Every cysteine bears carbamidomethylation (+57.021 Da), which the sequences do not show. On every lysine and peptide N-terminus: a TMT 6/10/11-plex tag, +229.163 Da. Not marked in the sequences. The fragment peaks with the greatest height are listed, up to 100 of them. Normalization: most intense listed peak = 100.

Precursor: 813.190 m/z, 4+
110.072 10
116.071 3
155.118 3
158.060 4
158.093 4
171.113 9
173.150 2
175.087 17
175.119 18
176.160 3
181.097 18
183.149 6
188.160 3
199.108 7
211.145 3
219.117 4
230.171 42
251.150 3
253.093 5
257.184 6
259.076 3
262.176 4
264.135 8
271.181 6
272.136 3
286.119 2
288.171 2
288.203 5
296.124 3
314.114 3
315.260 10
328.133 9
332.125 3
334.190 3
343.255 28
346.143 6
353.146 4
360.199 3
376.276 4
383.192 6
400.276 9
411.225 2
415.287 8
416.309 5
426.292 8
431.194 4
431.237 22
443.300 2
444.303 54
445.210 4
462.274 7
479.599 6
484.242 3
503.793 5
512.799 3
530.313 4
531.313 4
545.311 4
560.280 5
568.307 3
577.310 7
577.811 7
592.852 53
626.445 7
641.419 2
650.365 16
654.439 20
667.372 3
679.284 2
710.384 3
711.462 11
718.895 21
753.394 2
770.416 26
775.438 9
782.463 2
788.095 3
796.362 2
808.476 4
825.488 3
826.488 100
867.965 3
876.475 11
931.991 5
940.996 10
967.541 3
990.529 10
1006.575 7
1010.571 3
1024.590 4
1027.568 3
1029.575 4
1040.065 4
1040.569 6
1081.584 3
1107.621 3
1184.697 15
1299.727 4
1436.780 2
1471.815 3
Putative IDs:
1. LTPIGDPTM[+15.9949]VVEW[+15.9949]LHDGKPLEAANR, probability 0.90
Cleavages seen: 19 of 24 | Species: Mus musculus | Observed mass: 3248.731 Da
Fragment matches: 110.072 -> imm(H), 158.093 -> y1-NH3, 171.113 -> IG internal, 175.119 -> y1, 181.097 -> TP-H2O internal, 183.149 -> PI-CO internal, 199.108 -> TP internal, 211.145 -> PI internal, 230.171 -> whole tag, 251.150 -> LH internal, 253.093 -> HD internal, 272.136 -> y2-NH3, 314.114 -> EW[+15.9949]-H2O internal, 315.260 -> a1, 328.133 -> PTM[+15.9949]-H2O internal, 332.125 -> EW[+15.9949] internal, 343.255 -> b1, 346.143 -> PTM[+15.9949] internal, 360.199 -> y3, 383.192 -> PIGD internal, 411.225 -> PLEA internal, 415.287 -> GK internal, 416.309 -> a2, 426.292 -> b2-H2O, 431.194 -> VEW[+15.9949] internal, 431.237 -> y4, 444.303 -> b2, 445.210 -> EW[+15.9949]L internal, 479.599 -> y11^3+, 530.313 -> DGK internal, 560.280 -> y5, 592.852 -> y9^2+, 626.445 -> a4, 650.365 -> y10^2+, 654.439 -> b4, 667.372 -> HDGK internal, 710.384 -> y11-NH3^2+, 711.462 -> b5, 718.895 -> y11^2+, 753.394 -> y7-NH3, 770.416 -> y7, 775.438 -> y12^2+, 808.476 -> b6-H2O, 826.488 -> b6, 867.965 -> y13-NH3^2+, 876.475 -> y13^2+, 931.991 -> y14-H2O^2+, 940.996 -> y14^2+, 990.529 -> y15^2+, 1006.575 -> b8-H2O, 1024.590 -> b8, 1040.065 -> y16^2+, 1040.569 -> y16^2+ M+1, 1107.621 -> b9-CH4SO, 1184.697 -> y9, 1299.727 -> y10, 1436.780 -> y11

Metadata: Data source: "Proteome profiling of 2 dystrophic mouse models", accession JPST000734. Organism: Mus musculus. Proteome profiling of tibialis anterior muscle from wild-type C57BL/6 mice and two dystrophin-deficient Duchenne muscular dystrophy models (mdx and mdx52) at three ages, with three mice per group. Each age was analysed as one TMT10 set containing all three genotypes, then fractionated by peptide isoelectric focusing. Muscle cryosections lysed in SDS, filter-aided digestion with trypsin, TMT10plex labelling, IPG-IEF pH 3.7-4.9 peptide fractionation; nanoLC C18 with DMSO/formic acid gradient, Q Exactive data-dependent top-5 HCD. Sample conditions: strain: C57BL/6 background; material: tibialis anterior muscle; health: mixed: healthy and Duchenne muscular dystrophy models; time: 16 weeks of age; multiplexed genotypes: wild type, mdx, mdx52 (3 mice each); fraction: IEF fraction 60. Protease for the digest: trypsin. Instrument: Q Exactive (fragmentation by HCD).